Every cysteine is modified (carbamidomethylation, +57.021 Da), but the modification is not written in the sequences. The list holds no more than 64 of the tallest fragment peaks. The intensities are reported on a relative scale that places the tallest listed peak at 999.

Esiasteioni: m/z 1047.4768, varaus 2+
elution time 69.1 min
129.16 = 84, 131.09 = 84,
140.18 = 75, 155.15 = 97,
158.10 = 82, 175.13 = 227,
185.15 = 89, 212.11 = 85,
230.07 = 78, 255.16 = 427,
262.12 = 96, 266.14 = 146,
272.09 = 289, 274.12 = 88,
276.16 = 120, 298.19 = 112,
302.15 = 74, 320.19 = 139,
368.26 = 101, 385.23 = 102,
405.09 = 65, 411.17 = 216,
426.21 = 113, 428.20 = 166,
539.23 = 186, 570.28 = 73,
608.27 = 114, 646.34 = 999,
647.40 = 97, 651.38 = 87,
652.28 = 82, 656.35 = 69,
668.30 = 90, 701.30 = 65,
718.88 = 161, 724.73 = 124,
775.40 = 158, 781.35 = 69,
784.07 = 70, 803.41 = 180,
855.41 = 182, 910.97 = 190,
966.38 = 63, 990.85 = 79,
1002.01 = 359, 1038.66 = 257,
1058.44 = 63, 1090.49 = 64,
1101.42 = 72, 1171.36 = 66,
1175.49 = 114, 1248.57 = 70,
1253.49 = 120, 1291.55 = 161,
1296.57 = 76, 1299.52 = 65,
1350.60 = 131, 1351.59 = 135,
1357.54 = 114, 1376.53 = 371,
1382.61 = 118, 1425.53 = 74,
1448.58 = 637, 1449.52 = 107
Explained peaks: {"158.10": "y1-NH3", "175.13": "y1", "255.16": "y2-NH3", "272.09": "y2", "274.12": "b2", "368.26": "y3-NH3", "385.23": "y3", "411.17": "b3", "539.23": "b4", "646.34": "y5", "647.40": "y5 isotope", "652.28": "b5", "775.40": "a6", "803.41": "b6", "855.41": "b13²⁺", "910.97": "y14²⁺", "966.38": "b7", "990.85": "y15²⁺", "1038.66": "p-H2O²⁺", "1101.42": "a8", "1248.57": "a9", "1291.55": "y10", "1425.53": "y11-NH3", "1448.58": "b11", "1449.52": "b11 isotope"}
Best candidate: ICHQIEYYFGDFNLPR with a sodium ion in place of a proton (+21.982 Da) (unlocalised)
Probability: 90%
Protein: Lupus La protein (SSB, P05455); Location: 17-32; Protein's organism: Homo sapiens; Neutral mass: 2092.939 Da

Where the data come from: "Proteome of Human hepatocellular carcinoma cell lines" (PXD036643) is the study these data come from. The origin of the sample is Homo sapiens. The sample: run type: fraction series; strain: HCCLM3; material: cultured cells; health: hepatocellular carcinoma; medium: DMEM with 10% fetal bovine serum; extract: whole-cell lysate tryptic peptides, high-pH reversed-phase fractionated; fraction: 1. The protein sample was treated with trypsin for digestion. The instrument in this experiment was Q Exactive HF; ions were fragmented by HCD. The fragment scans are low resolution (about ±0.5 m/z).